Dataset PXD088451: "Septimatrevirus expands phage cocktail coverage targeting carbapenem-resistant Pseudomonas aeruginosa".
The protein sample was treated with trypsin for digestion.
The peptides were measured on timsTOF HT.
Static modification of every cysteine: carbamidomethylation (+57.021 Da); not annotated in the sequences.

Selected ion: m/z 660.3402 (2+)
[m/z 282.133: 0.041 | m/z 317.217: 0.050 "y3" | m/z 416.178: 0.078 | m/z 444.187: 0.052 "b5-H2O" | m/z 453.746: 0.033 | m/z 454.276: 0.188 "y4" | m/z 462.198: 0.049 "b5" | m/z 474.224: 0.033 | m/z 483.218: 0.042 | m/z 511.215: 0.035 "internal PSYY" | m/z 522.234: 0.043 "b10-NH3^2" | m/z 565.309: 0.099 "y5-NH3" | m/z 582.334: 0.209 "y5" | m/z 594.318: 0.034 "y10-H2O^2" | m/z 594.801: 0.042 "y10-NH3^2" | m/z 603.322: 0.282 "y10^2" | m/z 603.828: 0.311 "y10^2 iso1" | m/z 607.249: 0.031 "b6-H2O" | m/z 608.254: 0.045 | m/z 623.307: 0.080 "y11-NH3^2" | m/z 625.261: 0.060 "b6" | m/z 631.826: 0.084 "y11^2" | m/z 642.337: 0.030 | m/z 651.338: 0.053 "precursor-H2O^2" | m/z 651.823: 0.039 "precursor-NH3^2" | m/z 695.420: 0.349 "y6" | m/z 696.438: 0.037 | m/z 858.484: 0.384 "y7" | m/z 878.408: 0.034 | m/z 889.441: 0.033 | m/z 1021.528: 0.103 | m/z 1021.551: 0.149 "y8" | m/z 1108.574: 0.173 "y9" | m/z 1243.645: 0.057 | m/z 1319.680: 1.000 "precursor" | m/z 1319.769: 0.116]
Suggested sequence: GGPSYYIQHGLK
Confidence: firm
Modifications: none | Error: -0.9 ppm | Bond coverage: 9 of 11 | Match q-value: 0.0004 | Neutral mass: 1318.666 Da